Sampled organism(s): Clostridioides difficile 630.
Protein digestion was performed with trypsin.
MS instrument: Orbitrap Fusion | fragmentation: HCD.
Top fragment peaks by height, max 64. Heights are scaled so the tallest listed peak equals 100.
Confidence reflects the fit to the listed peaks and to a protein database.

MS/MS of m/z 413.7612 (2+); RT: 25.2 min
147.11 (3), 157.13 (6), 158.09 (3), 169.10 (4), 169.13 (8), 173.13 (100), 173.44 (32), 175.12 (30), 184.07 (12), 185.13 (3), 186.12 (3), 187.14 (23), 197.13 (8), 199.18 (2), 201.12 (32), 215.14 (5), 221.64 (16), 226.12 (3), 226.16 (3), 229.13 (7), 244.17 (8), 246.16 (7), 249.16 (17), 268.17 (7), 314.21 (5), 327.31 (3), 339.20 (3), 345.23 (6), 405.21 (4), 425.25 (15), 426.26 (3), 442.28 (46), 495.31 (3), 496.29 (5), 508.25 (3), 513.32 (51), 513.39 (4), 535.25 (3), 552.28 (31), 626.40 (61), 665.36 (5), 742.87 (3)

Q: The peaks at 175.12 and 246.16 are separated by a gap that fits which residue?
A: Gap of 71.04 observed, consistent with residue mass 71.04 for alanine (A).

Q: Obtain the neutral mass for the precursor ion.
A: 825.508 Da; that is (m/z − 1.00728) times 2.

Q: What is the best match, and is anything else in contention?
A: SLIAPVAR
Confidence in the match: confident

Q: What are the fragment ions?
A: internal-IA-CO (157.13); y1-NH3 (158.09); internal-AP (169.10); internal-PV-CO (169.13); a2 (173.13); y1 (175.12); internal-IA (185.13); internal-PV (197.13); b2 (201.12); y4 2+ (221.64); y2-NH3 (229.13); y2 (246.16); internal-APV (268.17); b3 (314.21); internal-APVA (339.20); y3 (345.23); y4-NH3 (425.25); y4 (442.28); y5 (513.32); y6 (626.40)

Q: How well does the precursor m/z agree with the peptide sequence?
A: Compared with the calculated m/z (413.7609), the error amounts to +0.7 ppm.

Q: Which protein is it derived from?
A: Iron-dependent hydrogenase (CD630_08930, Q18A87), residues 208 to 215.

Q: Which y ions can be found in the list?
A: y1, y2, y3, y4, y5 and y6.

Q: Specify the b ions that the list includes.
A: b2 and b3.